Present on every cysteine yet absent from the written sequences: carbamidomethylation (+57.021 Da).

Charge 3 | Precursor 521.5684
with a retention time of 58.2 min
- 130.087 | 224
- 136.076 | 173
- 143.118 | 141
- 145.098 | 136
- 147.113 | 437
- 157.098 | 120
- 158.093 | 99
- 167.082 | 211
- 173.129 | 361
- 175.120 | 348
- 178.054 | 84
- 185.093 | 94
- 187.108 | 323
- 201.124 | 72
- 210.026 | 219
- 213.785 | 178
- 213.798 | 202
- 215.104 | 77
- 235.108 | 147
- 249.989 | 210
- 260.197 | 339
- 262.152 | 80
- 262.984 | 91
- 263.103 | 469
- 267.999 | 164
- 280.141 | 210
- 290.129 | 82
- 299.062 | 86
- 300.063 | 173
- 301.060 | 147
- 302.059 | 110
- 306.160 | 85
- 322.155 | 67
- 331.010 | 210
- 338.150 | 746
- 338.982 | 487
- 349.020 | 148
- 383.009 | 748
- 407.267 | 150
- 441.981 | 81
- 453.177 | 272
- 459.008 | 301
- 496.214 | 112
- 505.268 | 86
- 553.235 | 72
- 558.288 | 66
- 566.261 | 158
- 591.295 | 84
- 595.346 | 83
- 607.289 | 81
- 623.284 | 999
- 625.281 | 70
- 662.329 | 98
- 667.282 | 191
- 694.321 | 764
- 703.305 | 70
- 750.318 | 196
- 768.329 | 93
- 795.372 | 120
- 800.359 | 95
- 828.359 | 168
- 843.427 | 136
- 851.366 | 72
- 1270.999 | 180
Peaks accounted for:
- y1, 175.120
- y2, 338.150
- y3, 453.177
- y4, 566.261
- y5, 623.284
- y6, 694.321
- y7, 795.372
- b3, 280.141
- b5, 496.214
- b6, 553.235
- b7, 667.282
- b8, 768.329
- y1-NH3, 158.093
- b8-H2O, 750.318
- b9-H2O, 851.366
Putative IDs:
1. AAHSEGNTTAGLDM[Dioxidation]R 0.90
Theoretical neutral mass: 1561.6791 Da; Matched intensity: 34%; Bonds covered: 11 of 14; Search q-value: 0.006; From protein: T-complex protein 1 subunit beta (CCT2, P78371); Taxon: Homo sapiens

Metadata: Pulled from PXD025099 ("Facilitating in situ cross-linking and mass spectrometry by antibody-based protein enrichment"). Material from Homo sapiens was analysed. Sample conditions: treatment: no cross-linker; extract: anti-CCT antibody immunoprecipitation. Proteins were subjected to digestion with trypsin. Mass spectrometer Q Exactive HF, fragmentation HCD.